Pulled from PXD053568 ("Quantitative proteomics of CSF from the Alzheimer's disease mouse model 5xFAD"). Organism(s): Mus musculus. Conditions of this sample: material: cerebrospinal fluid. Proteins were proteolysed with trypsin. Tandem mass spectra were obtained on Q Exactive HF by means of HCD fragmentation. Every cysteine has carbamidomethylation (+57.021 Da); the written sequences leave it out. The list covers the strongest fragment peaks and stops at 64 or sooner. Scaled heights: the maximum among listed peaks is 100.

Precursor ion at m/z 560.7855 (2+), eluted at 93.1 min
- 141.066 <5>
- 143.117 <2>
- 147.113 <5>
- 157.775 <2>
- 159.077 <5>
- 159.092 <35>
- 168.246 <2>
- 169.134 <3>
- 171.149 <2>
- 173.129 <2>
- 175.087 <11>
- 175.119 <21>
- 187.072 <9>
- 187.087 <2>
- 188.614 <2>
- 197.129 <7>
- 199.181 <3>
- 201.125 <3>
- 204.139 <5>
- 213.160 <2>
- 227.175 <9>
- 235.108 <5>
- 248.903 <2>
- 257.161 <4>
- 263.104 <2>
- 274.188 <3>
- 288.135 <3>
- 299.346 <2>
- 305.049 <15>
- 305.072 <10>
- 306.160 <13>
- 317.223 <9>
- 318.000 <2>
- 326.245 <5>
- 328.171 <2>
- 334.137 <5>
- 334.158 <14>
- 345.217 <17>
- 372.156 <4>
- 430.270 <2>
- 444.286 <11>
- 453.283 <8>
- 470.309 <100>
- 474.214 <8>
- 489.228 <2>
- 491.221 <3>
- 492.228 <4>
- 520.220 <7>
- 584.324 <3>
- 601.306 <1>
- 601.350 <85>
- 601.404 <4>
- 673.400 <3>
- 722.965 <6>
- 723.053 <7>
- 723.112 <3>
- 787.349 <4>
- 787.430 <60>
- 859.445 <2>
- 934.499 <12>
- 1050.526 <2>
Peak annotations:
159.077,a2
159.092,immonium W
169.134,int(PV-CO)
175.119,y1
187.072,b2
197.129,int(PV)
235.108,int(DF-CO)
257.161,y2-NH3
263.104,int(DF)
274.188,y2
328.171,int(MPV)
334.137,b3
453.283,y4-NH3
470.309,y4
492.228,a4
520.220,b4
584.324,y5-NH3
601.350,y5
787.430,y6
934.499,y7
Proposed peptide: ADFWMPVVR, 99%
PTMs: none
Formula: C53H77N13O12S
Theoretical neutral mass: 1119.5535 Da
Mass error: +2.6 ppm
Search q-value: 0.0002
Protein: Immunoglobulin superfamily member 1 (Igsf1, Q7TQA1)
Organism: Mus musculus
Measured neutral mass: 1119.556 Da
Order taken from the database: A1-D2, P6-V7